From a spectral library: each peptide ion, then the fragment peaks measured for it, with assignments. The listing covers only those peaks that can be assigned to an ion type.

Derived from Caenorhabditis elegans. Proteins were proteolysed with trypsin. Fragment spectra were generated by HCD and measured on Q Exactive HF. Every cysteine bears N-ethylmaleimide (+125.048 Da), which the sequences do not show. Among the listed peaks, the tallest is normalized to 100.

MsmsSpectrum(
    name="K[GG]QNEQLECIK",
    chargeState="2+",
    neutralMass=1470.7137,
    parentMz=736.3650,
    mz=[1229.585, 1211.573, 1101.525, 1084.500, 987.484, 984.479, 858.441, 855.435, 742.345, 730.381, 727.852, 617.298, 614.285, 488.255, 485.245, 372.152, 371.204, 354.178, 260.197, 243.108, 147.113, 130.086, 129.102, 102.055],
    ab=[22, 7, 100, 9, 21, 12, 20, 9, 8, 24, 16, 27, 11, 42, 10, 8, 24, 23, 23, 9, 49, 21, 46, 18],
    ion=["y9+", "y9-H2O+", "y8+", "y8-NH3+", "y7+", "b7+", "y6+", "b6+", "b5+", "y5+", "precursor-NH3++", "y4+", "b4+", "y3+", "b3+", "int QNE", "b2+", "b2-NH3+", "y2+", "int QN", "y1+", "y1-NH3+", "y1-H2O+", "imm(E)"]
)
Match confidence: 0.99

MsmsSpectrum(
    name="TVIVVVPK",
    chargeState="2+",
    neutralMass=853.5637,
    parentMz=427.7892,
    mz=[654.455, 541.371, 442.303, 411.297, 343.234, 314.207, 312.228, 298.212, 244.165, 226.155, 213.160, 201.123, 199.144, 197.128, 185.165, 173.128, 171.149, 147.113, 129.102, 86.097, 84.081, 74.061, 72.081, 70.066],
    ab=[20, 10, 7, 4, 6, 5, 20, 1, 51, 5, 11, 33, 3, 2, 9, 100, 2, 3, 5, 51, 5, 5, 10, 5],
    ion=["y6+", "y5+", "y4+", "int VIVV", "y3+", "b3+", "int VIV", "int VVV", "y2+", "y2-H2O+", "int VI", "b2+", "int VV", "int VP", "int VI-CO", "a2+", "int VV-CO", "y1+", "y1-H2O+", "imm(L/I)", "imm(K-NH3)", "a1+", "imm(V)", "imm(P)"]
)
Match confidence: 0.99

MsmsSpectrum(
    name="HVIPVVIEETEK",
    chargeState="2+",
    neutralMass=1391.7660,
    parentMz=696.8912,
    mz=[1255.717, 1156.647, 1043.562, 1025.552, 946.512, 847.440, 758.491, 748.374, 667.367, 645.407, 635.289, 538.324, 522.286, 506.246, 409.281, 377.203, 350.219, 332.208, 296.197, 276.155, 258.145, 237.134, 231.098, 209.140, 203.102, 197.128, 169.133, 147.113, 130.086, 129.102, 110.072],
    ab=[10, 55, 90, 4, 3, 8, 3, 9, 8, 5, 9, 4, 5, 7, 8, 6, 54, 84, 7, 3, 2, 100, 3, 78, 8, 5, 3, 7, 3, 9, 49],
    ion=["y11+", "y10+", "y9+", "y9-H2O+", "y8+", "y7+", "b7+", "y6+", "int PVVIEE", "b6+", "y5+", "int PVVIE", "y9++", "y4+", "int VIPV", "y3+", "b3+", "b3-H2O+", "int PVV", "y2+", "y2-H2O+", "b2+", "int ET", "a2+", "int ET-CO", "int PV", "int PV-CO", "y1+", "y1-NH3+", "y1-H2O+", "imm(H)"]
)
Match confidence: 0.99